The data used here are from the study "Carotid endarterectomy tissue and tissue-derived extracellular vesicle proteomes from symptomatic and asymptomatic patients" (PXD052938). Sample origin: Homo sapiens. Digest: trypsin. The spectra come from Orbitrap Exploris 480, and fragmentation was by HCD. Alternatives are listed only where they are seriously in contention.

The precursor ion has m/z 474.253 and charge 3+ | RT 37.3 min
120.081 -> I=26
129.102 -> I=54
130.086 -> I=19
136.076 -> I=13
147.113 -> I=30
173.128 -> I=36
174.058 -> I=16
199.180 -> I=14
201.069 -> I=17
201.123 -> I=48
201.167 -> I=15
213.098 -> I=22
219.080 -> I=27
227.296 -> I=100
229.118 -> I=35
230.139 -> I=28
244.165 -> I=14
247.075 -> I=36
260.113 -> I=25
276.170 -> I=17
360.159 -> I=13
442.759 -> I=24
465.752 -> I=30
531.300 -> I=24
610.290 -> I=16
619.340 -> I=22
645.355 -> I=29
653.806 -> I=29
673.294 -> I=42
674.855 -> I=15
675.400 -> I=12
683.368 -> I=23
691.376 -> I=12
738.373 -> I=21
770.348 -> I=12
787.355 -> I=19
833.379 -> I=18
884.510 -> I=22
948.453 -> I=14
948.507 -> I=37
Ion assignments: 129.102 = y1-H2O; 130.086 = y1-NH3; 147.113 = y1; 219.080 = a2; 247.075 = b2; 360.159 = b3; 531.300 = y9++; 645.355 = y11++; 738.373 = y6; 884.510 = y8-CH4SO; 948.507 = y8
Sequence: MDLLPLHM(ox)GLHK [very strong]
Mods: oxidation on M8 | Theoretical neutral mass: 1419.7367 Da | Matched intensity: 30% | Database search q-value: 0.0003 | Protein match: Protein-glutamine gamma-glutamyltransferase 2 (TGM2, P21980) | Position in protein: 652-663 | Organism: Homo sapiens | Residues the ladder does not order: P5-L6, H7-H11